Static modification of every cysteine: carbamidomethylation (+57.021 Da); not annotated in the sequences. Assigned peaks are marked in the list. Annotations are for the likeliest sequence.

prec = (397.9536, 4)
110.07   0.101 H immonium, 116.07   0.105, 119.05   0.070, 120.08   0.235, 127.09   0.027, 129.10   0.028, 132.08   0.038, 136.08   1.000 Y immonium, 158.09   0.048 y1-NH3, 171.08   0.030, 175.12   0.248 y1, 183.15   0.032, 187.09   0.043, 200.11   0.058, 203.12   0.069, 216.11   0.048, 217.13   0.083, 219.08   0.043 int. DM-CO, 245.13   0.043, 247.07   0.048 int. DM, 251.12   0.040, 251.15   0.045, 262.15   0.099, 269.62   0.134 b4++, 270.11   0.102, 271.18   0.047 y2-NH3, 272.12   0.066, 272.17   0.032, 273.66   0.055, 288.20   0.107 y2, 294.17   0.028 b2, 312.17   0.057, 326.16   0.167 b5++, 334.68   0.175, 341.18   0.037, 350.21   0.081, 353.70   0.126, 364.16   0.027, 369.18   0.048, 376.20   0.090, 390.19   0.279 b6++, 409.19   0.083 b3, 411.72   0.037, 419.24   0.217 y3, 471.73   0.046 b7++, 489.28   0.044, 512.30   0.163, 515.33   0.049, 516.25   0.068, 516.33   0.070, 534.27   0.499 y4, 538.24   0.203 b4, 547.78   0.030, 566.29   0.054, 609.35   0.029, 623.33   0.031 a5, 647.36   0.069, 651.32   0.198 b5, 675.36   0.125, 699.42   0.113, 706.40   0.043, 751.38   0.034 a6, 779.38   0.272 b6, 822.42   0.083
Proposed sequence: RHDELQYLDMIR, 0.99
Chemical formula: C68H109N21O21S
Calculated monoisotopic mass: 1587.7828 Da
Error: +1.6 ppm
Observed mass: 1587.785 Da
Stretches of unproven order: R1-H2

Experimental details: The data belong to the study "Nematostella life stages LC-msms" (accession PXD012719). Taxonomy: Nematostella vectensis. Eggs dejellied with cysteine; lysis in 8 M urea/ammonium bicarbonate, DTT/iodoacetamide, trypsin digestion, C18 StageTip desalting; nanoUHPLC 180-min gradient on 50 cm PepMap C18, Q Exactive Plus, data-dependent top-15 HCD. Protease used: trypsin. Method used for fragmentation: HCD.